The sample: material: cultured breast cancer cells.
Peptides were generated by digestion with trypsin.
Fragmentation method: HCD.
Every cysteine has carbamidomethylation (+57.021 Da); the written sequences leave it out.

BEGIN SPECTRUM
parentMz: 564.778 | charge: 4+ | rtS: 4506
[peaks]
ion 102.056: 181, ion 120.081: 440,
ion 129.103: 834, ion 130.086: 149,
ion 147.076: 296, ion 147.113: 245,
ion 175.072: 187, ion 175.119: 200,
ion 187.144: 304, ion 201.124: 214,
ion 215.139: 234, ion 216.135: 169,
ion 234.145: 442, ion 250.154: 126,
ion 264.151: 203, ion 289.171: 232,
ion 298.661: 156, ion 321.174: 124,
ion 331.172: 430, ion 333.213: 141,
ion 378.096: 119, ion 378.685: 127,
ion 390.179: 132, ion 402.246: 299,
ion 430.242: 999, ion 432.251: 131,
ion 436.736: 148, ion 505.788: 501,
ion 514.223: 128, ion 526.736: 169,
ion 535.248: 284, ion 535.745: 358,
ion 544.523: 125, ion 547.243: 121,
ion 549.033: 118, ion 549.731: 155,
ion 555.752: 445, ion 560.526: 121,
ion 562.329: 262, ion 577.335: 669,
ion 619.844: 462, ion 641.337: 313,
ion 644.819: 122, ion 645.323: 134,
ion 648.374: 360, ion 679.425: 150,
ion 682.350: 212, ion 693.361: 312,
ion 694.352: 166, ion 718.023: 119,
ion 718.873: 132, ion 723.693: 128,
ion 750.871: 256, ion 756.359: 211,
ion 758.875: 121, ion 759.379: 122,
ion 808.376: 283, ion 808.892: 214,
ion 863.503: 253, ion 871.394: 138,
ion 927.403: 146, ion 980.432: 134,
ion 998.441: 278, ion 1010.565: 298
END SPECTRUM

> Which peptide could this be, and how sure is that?
SSRVPNDDM[+15.9949]DIFSKAPFVSK [0.99]

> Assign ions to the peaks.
[(430.242, "b(4)"), (129.103, "y(1)-H2O"), (577.335, "y(5)"), (505.788, "y(9)^2"), (619.844, "y(11)^2"), (234.145, "y(2)"), (120.081, "imm(F)"), (331.172, "b(3)"), (648.374, "y(6)"), (641.337, "b(6)"), (693.361, "y(12)^2"), (402.246, "a(4)"), (1010.565, "y(9)"), (147.076, "a(2)"), (562.329, "y(10)^2"), (750.871, "y(13)^2"), (863.503, "y(8)"), (147.113, "y(1)"), (289.171, "y(5)^2"), (756.359, "b(7)"), (264.151, "b(5)^2"), (175.072, "b(2)"), (216.135, "y(2)-H2O"), (130.086, "y(1)-NH3"), (333.213, "y(3)"), (871.394, "b(8)"), (718.873, "y(13)-CH4SO^2"), (432.251, "y(8)^2"), (723.693, "y(19)^3"), (378.685, "b(7)^2"), (321.174, "b(6)^2"), (560.526, "precursor-NH3^4"), (378.096, "internal DDM[+15.9949]")]